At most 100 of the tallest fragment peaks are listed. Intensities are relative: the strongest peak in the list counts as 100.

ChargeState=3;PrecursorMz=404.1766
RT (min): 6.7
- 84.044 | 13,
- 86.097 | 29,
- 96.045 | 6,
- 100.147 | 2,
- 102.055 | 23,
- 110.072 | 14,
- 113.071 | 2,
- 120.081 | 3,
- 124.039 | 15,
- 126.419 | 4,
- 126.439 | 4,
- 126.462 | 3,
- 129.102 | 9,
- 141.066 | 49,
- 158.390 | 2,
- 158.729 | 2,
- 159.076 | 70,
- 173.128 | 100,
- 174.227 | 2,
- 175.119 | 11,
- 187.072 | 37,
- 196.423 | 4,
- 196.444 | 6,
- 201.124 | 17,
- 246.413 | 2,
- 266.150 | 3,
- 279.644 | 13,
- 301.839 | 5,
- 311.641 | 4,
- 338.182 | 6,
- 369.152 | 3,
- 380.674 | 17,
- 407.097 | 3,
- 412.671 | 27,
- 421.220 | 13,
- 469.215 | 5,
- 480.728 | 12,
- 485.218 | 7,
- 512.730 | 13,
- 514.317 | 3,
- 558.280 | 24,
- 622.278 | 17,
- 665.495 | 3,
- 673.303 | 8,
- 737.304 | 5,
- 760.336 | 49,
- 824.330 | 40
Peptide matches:
#1 GESISDHM[+15.9949]YR | 99%
Formula: C49H75N15O19S; Explained intensity: 81%; Source protein: 5'-deoxynucleotidase (SMACR_01136, A0A8S8ZU13); Position in protein: 79-88; Observed mass: 1209.508 Da; Order not fixed by the main ion series: G1-E2
Peak labels: y1 at 175.119; y2 at 338.182; y3 at 485.218; y4 at 622.278; y4^2+ at 311.641; y5 at 737.304; y5^2+ at 369.152; y6 at 824.330; y6^2+ at 412.671; y7^2+ at 469.215; y8^2+ at 512.730; b2 at 187.072; y3-64 at 421.220; y4-64 at 558.280; y4-64^2+ at 279.644; y5-64 at 673.303; y6-64 at 760.336; y6-64^2+ at 380.674; y8-64^2+ at 480.728; a2 at 159.076; internal SI-28 at 173.128; internal SI at 201.124; E-18 immonium at 84.044; L/I immonium at 86.097; E immonium at 102.055; H immonium at 110.072

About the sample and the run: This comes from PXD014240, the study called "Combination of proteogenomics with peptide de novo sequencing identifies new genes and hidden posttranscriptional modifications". Sample species: Sordaria macrospora. Recorded for this sample: strain: R19027 (wild type); genotype: wild type; genome: PRJNA391581; material: mycelium; time: 7 days; medium: BMM liquid medium; method: trypsin digestion, pH 8. Peptides were produced with trypsin as the protease.